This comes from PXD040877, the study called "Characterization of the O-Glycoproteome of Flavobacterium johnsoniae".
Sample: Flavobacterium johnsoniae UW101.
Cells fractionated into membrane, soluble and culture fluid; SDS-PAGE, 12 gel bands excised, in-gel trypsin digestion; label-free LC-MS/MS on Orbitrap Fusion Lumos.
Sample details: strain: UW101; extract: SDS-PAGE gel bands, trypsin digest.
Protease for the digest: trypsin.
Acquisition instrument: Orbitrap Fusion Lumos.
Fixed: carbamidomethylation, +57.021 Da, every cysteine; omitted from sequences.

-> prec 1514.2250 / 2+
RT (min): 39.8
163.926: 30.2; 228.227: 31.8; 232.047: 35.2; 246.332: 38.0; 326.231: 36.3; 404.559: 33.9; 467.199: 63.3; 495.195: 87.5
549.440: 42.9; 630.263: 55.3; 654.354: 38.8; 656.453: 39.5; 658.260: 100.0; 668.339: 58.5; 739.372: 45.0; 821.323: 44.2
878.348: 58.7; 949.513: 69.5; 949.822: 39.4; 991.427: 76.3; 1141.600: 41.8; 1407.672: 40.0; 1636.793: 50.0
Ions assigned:
* 668.34 = y(5)
* 739.37 = y(6) +A
* 949.51 = y(8) +PL
* 1407.67 = y(12)
* 1636.79 = y(14) +TQ
* 495.20 = b(5)
* 658.26 = b(6) +Y
* 821.32 = b(7) +Y
* 878.35 = b(8) +G
* 991.43 = b(9) +I
* 467.20 = a(5)
* 630.26 = a(6)
Call: DANGHYYGISTIVTQENTNPLAYTQTR
Chance of being right: 0.90
Molecular formula: C131H199N37O46 | Monoisotopic mass: 3026.4370 Da | Precursor mass error: -0.5 ppm | Matched intensity: 65% | Bond coverage: 10 of 26 | From protein: SusC-like TonB-dependent receptor (Fjoh_1560, A5FJN2) | Protein's organism: Flavobacterium johnsoniae | Neutral mass: 3026.435 Da